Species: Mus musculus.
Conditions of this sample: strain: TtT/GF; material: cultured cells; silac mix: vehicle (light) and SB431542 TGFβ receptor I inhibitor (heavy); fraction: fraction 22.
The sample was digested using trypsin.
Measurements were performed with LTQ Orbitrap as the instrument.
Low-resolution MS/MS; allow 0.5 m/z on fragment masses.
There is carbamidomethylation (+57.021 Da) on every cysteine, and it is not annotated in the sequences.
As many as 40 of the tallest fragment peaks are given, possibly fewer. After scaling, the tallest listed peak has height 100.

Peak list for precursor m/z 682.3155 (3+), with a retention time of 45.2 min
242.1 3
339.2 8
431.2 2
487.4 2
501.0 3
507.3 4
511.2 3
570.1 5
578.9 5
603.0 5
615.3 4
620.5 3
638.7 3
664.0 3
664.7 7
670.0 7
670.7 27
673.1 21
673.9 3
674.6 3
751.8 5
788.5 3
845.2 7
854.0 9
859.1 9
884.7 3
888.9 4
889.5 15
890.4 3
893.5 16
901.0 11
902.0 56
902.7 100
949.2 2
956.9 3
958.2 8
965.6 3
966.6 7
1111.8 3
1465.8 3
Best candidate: IQSTLHCCGVTNYGDWK(+6) - 99%
PTMs: a heavy SILAC label on K17 | Chemical formula: C81[13C]6H131N25O28S2 | Calculated mass: 2043.9238 Da | Explained intensity: 49% | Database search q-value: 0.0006 | From protein: Tetraspanin-6 (Tspan6, O70401) | Organism: Mus musculus | Order not fixed by the main ion series: T4-L5, H6-C8, G9-V10, N12-Y13, G14-D15, W16-K17
Annotation: {"y2": 339.2, "y4": 511.2, "y6": 788.5, "y7": 889.5, "y12^2+": 751.8, "y14^2+": 859.1, "y15^2+": 902.7, "y16^2+": 966.6, "b2": 242.1, "b8^2+": 501.0, "b10^2+": 578.9, "b15^2+": 854.0, "y15-H2O^2+": 893.5, "b11-H2O^2+": 620.5, "y7 M+1": 890.4}